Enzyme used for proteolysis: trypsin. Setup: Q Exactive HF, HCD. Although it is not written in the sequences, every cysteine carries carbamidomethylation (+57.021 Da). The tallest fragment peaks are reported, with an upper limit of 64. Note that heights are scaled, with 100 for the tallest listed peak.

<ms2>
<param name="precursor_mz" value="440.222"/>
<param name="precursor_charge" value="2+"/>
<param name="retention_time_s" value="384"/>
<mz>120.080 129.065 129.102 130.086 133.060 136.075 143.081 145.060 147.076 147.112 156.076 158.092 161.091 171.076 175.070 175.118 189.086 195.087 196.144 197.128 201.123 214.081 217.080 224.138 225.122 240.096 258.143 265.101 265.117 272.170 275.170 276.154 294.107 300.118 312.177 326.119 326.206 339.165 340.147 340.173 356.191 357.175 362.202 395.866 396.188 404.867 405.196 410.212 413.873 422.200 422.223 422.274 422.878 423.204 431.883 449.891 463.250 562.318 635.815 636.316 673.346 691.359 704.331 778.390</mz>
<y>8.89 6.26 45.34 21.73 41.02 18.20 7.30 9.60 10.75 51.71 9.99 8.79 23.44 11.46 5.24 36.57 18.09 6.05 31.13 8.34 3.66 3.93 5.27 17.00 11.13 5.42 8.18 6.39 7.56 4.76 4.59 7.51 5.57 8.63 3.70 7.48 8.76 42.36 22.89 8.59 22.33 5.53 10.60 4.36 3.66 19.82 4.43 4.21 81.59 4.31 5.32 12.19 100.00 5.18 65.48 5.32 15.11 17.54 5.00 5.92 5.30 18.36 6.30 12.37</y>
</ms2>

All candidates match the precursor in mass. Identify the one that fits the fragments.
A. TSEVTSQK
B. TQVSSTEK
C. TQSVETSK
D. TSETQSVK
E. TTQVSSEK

Option A, TSEVTSQK.

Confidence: firm
Peak assignments:
y1-H2O: 129.10
y1-NH3: 130.09
y1: 147.11
a2: 161.09
b2-H2O: 171.08
b2: 189.09
y2-NH3: 258.14
y2: 275.17
b3-H2O: 300.12
y3: 362.20
y4: 463.25
y5: 562.32
y6-H2O: 673.35
y6: 691.36
y7: 778.39